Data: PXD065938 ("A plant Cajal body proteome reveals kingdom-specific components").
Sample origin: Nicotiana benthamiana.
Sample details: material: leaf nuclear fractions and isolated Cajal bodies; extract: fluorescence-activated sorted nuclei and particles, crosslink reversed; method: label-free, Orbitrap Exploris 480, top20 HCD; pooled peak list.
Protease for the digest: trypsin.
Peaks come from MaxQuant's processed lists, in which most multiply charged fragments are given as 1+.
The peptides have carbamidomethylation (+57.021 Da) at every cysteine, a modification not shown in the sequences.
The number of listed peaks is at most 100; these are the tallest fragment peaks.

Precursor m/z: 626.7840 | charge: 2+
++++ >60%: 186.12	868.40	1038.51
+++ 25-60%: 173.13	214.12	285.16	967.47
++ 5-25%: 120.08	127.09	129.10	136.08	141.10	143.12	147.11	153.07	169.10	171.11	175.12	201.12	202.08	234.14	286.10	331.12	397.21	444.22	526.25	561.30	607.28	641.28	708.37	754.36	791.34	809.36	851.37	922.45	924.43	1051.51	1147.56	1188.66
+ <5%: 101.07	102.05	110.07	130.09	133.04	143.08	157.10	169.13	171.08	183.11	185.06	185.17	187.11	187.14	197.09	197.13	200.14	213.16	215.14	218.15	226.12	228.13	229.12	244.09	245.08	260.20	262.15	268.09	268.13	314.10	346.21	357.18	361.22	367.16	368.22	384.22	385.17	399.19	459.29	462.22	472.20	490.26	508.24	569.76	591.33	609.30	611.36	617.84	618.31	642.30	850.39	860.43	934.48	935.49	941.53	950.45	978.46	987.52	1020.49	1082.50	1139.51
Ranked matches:
1. (+42.01)-AGDVCFAEVSR (confidence 0.70)
2. something else (confidence 0.30)
What each peak is: 102.05 immonium E | 120.08 immonium F | 133.04 immonium C(cam) | 143.08 a2 | 153.07 b2-18 | 171.08 b2 | 175.12 y1 | 262.15 y2 | 268.09 b3-18 | 286.10 b3 | 357.18 a4 | 361.22 y3 | 367.16 b4-18 | 385.17 b4 | 490.26 y4 | 561.30 y5 | 708.37 y6 | 850.39 y7-18 | 851.37 y7-17 | 868.40 y7 | 967.47 y8 | 1082.50 y9 | 1139.51 y10